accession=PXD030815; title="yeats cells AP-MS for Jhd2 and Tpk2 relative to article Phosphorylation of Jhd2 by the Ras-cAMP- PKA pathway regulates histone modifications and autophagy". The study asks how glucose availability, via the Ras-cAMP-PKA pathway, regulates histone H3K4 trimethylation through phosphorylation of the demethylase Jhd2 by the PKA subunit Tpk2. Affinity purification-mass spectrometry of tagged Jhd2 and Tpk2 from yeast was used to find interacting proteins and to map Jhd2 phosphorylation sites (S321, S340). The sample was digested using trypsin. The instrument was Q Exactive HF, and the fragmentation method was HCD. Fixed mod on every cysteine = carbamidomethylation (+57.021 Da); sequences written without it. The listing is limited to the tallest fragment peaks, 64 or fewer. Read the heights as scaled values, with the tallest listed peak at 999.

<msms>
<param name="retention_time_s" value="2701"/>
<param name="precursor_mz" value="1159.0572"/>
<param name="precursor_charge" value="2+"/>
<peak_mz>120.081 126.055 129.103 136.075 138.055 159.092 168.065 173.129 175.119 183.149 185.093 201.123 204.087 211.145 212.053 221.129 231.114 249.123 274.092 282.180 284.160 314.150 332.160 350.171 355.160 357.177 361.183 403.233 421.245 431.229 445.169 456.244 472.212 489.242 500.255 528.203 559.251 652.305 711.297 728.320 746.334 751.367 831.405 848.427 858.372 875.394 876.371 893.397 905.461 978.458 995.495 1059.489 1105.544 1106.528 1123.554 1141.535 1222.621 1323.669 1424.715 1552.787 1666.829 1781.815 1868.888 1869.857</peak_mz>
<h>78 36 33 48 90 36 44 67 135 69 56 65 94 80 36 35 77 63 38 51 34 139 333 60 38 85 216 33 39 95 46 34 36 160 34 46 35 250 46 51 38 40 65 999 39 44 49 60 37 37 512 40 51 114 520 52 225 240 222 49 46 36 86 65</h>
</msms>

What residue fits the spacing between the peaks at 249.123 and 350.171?
The gap amounts to 101.048; the matching residue is threonine (T) at residue mass 101.048.

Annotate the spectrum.
- 175.119: y1
- 361.183: y3
- 489.242: y4
- 652.305: y5
- 751.367: y6
- 848.427: y7
- 995.495: y8
- 1123.554: y9
- 1222.621: y10
- 1323.669: y11
- 1424.715: y12
- 1552.787: y13
- 1666.829: y14
- 1868.888: y16
- 249.123: b2
- 350.171: b3
- 893.397: b8
- 472.212: y4-NH3
- 831.405: y7-NH3
- 1105.544: y9-H2O
- 1106.528: y9-NH3
- 231.114: b2-H2O
- 332.160: b3-H2O
- 431.229: b4-H2O
- 875.394: b8-H2O
- 876.371: b8-NH3
- 221.129: a2
- 173.129: TV-CO internal
- 201.123: TV internal
- 445.169: SDNQ internal
- 120.081: imm F
- 136.075: imm Y

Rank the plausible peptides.
FTTVSDNQTTVQFPVYQGER (prob. 0.99)

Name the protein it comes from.
Ribosome-associated molecular chaperone SSB2 (SSB2, P40150), residues 432 to 451.

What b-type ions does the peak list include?
b2, b3 and b8.